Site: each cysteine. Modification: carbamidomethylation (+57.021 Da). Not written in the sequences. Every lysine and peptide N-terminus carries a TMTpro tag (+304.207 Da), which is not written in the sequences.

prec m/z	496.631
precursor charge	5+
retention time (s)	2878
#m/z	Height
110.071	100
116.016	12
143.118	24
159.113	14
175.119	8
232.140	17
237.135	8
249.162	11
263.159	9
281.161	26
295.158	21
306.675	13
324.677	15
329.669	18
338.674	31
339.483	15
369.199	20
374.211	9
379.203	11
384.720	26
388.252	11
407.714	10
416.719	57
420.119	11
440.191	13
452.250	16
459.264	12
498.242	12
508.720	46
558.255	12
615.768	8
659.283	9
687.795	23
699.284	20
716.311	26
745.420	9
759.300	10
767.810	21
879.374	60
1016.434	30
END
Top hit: M[+15.9949]HSVGICGSDVHYW[+31.9898]EHGR
Conf.: 0.90
Elemental formula: C99[13C]7H156N30[15N]2O33S2; Monoisotopic mass: 2478.1130 Da; Explained intensity: 77%; Bond coverage: 16 of 17; Taxon: Mus musculus; Order not fixed by the main ion series: V4-G5
Assignments: immonium H 110.071, y1 175.119, y2 232.140, VH internal 237.135, b2^2+ 295.158, b3-H2O^2+ 329.669, b3^2+ 338.674, y7^3+ 339.483, y3 369.199, b4-H2O^2+ 379.203, b5-H2O^2+ 407.714, b5^2+ 416.719, CGSD internal 420.119, y6^2+ 440.191, b1 452.250, y4 498.242, y7^2+ 508.720, y8^2+ 558.255, y9^2+ 615.768, y10^2+ 659.283, y11^2+ 687.795, y5-NH3 699.284, y5 716.311, y12-NH3^2+ 759.300, y12^2+ 767.810, y6 879.374, y7 1016.434

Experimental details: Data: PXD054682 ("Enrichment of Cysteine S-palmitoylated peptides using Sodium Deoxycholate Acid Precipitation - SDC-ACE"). The study's record names Acyrthosiphon pisum and Mus musculus. The sample: material: tissue membrane protein fraction (pooled TMT mix of six tissues); tmt channels: kidney, heart, brain, liver, brown adipose tissue, white adipose tissue (2 replicates each), tissue mixture; extract: SDC-ACE enriched de-palmitoylated peptides; method: TMTpro labelling, high pH RP fractionation, Orbitrap Exploris 480, HCD; fraction: high pH fraction 04. The protein sample was treated with trypsin for digestion. Fragmentation method: HCD.